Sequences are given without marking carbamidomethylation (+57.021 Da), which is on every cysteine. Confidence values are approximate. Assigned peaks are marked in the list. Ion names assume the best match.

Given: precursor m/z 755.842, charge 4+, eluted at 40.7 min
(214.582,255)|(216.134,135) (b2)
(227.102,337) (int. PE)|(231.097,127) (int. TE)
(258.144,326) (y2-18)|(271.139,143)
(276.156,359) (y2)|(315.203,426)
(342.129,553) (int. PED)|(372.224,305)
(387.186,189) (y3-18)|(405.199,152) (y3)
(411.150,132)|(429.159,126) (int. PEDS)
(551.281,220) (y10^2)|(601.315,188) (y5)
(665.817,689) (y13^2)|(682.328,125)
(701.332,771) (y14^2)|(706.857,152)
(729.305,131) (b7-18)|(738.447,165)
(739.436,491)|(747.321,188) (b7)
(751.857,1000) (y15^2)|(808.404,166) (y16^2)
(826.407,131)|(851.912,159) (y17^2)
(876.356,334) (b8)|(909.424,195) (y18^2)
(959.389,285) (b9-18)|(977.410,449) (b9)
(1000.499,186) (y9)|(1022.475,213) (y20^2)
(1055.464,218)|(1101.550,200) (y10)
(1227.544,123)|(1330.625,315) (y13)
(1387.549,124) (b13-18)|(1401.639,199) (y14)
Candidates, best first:
  SKEGDTEETPEDSLTAGGDTGGREPVEEK (0.99)
PTMs: none
Chemical formula: C121H194N34O56
Calculated mass: 3019.3378 Da
Matched intensity: 76%
Bonds covered: 15 of 28
Source protein: General transcription factor 3C polypeptide 4 (Gtf3c4, Q8BMQ2)
Residues the ladder does not order: S1-K2, E3-E7, P10-E11, G17-D19, G21-E24, P25-V26, E28-K29

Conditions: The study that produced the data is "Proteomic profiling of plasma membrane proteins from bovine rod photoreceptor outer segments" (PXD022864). Species in the dataset: Bos taurus and Mus musculus. Sample conditions: material: retina serial section; section number: 6. Proteins were proteolysed with trypsin. Peptides were fragmented with HCD and the spectra were recorded on Q Exactive HF.